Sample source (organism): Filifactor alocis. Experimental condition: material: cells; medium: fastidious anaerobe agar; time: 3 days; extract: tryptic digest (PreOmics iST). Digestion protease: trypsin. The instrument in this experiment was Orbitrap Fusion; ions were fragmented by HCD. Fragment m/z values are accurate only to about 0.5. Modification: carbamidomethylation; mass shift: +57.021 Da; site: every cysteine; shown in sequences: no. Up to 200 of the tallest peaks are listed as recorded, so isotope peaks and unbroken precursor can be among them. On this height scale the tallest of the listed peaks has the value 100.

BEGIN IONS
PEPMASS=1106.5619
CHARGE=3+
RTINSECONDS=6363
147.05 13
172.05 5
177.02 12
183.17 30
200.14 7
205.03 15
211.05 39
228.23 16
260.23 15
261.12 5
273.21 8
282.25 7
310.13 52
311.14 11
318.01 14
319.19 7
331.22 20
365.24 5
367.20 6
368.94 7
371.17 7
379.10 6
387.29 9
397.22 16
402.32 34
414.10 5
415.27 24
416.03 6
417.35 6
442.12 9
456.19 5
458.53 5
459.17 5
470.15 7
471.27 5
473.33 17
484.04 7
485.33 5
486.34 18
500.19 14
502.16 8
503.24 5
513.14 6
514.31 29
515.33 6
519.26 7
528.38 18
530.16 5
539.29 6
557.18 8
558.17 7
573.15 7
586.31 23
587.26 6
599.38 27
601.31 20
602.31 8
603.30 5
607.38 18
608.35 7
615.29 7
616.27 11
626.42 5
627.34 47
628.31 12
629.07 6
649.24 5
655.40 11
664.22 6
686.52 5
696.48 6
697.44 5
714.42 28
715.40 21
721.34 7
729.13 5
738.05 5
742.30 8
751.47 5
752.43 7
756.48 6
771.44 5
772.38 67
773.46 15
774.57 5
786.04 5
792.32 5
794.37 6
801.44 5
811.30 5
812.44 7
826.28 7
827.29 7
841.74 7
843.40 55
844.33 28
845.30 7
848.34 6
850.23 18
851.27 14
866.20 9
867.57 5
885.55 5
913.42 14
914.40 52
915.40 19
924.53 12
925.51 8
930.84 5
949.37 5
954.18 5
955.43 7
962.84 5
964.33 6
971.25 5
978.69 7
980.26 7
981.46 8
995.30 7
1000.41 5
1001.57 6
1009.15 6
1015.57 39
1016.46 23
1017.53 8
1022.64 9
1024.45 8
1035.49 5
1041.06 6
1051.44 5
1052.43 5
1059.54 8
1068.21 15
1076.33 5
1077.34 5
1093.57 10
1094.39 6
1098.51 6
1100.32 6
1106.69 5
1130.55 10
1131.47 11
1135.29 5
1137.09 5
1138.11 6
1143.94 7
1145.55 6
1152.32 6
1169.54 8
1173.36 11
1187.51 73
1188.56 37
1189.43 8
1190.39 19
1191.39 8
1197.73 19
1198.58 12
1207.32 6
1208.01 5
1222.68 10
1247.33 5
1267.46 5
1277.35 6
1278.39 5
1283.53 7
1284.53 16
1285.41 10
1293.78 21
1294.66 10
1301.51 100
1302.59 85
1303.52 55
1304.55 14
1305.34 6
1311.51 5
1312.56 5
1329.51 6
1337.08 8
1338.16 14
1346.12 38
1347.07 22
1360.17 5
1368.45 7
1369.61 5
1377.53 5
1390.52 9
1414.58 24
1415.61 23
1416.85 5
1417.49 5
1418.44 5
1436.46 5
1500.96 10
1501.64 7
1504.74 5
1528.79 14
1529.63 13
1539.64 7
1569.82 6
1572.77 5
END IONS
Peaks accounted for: 147.05 = y1 | 260.23 = y2 | 331.22 = y3 | 402.32 = y4 | 473.33 = y5 | 586.31 = y6 | 772.38 = y8 | 843.40 = y9 | 914.40 = y10 | 1015.57 = y11 | 1130.55 = y12 | 1187.51 = y13 | 1301.51 = y14 | 1414.58 = y15 | 1528.79 = y16 | 1068.21 = y22++ | 1197.73 = y25++ | 1346.12 = y28++ | 1500.96 = y31++ | 205.03 = b2 | 318.01 = b3 | 415.27 = b4 | 528.38 = b5 | 627.34 = b6 | 714.42 = b7 | 924.53 = b9 | 981.46 = b10 | 1539.64 = b16 | 1284.53 = y14-NH3 | 397.22 = b4-H2O | 177.02 = a2 | 587.26 = y6 iso1 | 628.31 = b6 iso1 | 773.46 = y8 iso1 | 844.33 = y9 iso1 | 915.40 = y10 iso1 | 925.51 = b9 iso1 | 1016.46 = y11 iso1 | 1188.56 = y13 iso1 | 1285.41 = y14-NH3 iso1 | 1415.61 = y15 iso1
Leading candidate: GFIPIVSPIGSDGQGNSYNINGDTAAGELAAALK, firm
Mods: none | Molecular formula: C145H229N39O50 | Calculated monoisotopic mass: 3316.6575 Da | Cleavages seen: 25 of 33 | Observed mass: 3316.664 Da